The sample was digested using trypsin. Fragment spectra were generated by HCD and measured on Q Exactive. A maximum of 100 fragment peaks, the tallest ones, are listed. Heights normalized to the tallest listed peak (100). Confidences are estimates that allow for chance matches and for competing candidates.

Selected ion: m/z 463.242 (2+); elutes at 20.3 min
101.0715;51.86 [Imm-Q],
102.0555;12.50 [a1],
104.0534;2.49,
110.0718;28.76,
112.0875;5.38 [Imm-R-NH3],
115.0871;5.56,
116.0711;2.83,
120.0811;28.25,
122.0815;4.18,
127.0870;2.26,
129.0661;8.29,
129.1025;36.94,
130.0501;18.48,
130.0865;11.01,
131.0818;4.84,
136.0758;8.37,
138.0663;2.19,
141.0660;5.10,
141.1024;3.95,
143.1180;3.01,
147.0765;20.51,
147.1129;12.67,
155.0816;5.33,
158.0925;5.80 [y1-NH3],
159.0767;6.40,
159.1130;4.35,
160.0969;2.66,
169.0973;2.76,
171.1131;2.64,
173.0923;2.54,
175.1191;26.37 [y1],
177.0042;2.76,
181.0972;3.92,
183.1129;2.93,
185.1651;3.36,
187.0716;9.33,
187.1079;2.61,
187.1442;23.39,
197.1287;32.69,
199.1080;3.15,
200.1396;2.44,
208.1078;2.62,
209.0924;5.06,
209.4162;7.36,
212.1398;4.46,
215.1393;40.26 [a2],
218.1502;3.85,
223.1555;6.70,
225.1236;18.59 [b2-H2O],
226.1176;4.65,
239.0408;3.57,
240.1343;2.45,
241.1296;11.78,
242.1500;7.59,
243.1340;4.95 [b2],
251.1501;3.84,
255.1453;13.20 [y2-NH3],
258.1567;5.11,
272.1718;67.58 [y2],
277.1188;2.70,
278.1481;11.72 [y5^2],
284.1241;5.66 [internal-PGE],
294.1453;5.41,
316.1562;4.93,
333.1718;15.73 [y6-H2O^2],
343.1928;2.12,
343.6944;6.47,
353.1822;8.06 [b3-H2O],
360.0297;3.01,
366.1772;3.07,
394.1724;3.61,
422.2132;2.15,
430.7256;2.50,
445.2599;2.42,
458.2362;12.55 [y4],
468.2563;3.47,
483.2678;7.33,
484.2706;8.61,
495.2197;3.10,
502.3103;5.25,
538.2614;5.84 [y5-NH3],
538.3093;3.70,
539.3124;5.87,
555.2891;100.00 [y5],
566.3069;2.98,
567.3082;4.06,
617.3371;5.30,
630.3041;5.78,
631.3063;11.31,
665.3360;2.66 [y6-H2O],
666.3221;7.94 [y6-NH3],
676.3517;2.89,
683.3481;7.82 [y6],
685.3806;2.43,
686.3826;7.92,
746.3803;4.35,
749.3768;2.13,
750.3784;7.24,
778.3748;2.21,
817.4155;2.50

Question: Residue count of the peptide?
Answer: The peptide is 8 residues long.

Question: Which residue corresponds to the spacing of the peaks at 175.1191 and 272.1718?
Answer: The peaks are 97.0527 apart, matching proline (P) with residue mass 97.0528.

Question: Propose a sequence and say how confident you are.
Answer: ELQPGEPR, probability 98%

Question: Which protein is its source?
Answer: Alanine dehydrogenase/pyridine nucleotide transhydrogenase N-terminal domain-containing protein (BOX15_Mlig019856g1, A0A267GYK0), residues 352 to 359; the same sequence is also encoded elsewhere (other genes: 1).